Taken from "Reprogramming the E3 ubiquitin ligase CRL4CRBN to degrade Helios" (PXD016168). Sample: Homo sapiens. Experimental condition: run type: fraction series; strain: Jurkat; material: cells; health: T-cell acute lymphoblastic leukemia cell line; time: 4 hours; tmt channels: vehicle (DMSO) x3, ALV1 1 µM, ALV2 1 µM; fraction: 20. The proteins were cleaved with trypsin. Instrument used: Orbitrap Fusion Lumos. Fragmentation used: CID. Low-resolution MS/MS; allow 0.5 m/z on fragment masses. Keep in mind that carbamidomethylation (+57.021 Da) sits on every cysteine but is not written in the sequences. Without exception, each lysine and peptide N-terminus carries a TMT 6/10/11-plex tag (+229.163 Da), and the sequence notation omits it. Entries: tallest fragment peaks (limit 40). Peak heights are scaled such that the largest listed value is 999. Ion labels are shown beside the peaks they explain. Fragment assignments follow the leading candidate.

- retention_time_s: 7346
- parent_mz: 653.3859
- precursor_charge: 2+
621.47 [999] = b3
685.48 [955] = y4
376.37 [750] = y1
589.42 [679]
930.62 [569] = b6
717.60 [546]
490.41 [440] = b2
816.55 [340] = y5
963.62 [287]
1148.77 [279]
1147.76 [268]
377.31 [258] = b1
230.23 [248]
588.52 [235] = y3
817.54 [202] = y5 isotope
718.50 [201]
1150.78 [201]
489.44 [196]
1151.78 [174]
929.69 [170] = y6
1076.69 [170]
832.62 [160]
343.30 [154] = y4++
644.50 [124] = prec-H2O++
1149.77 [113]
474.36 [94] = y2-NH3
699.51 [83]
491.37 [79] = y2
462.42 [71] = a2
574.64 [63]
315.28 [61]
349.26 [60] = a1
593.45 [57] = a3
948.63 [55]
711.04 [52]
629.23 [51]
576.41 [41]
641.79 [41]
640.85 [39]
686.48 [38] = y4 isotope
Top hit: FIMPPDK
Probability: 0.99
Modified residues: only the fixed ones | Molecular formula: C56[13C]8H102N10[15N]2O14S | Error: +0.3 ppm | Matched intensity: 58% | Bonds covered: 6 of 6 | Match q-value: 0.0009 | Source protein: E3 ubiquitin-protein ligase Hakai (CBLL1, Q75N03) | Precursor neutral mass: 1304.757 Da | Residues whose order the peaks leave open: none